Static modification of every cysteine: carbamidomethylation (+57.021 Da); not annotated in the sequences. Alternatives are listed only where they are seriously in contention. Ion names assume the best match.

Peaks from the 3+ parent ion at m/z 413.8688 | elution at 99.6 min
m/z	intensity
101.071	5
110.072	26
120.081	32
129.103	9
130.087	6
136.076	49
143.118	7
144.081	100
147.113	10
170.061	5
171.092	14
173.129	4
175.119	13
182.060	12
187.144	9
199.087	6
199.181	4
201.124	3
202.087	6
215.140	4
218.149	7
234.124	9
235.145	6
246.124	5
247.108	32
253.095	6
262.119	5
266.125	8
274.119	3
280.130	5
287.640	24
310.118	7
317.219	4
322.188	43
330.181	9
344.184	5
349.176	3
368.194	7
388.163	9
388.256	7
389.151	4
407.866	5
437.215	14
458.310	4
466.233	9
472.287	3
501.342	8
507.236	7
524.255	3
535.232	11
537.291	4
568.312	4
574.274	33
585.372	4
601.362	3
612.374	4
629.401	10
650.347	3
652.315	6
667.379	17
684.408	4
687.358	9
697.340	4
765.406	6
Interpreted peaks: 136.076 -> immonium Y | 322.188 -> y2 | 574.274 -> y4 | 120.081 -> immonium F | 110.072 -> immonium H | 287.640 -> y4++ | 437.215 -> y3 | 175.119 -> y1 | 535.232 -> b4-H2O | 388.163 -> b3-H2O | 687.358 -> y5 | 234.124 -> int. NF-CO | 253.095 -> int. HD | 407.866 -> p-H2O+++ | 101.071 -> a1 | 344.184 -> y5++ | 262.119 -> int. NF | 274.119 -> b2-H2O
Matches:
1. QYNFIHDFR 0.99
Mods: none
Formula: C58H78N16O15
Backbone bonds with an ion: 5 of 8
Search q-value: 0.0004
Protein: Cyclin-dependent kinase inhibitor 3 (CDKN3, A0A8V0Z256)
Stretches of unproven order: Q1-F4

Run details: Sample conditions: organism: Gallus gallus; fraction: high-pH fraction 7. Digestion enzyme: trypsin. The instrument in this experiment was Q Exactive; ions were fragmented by HCD.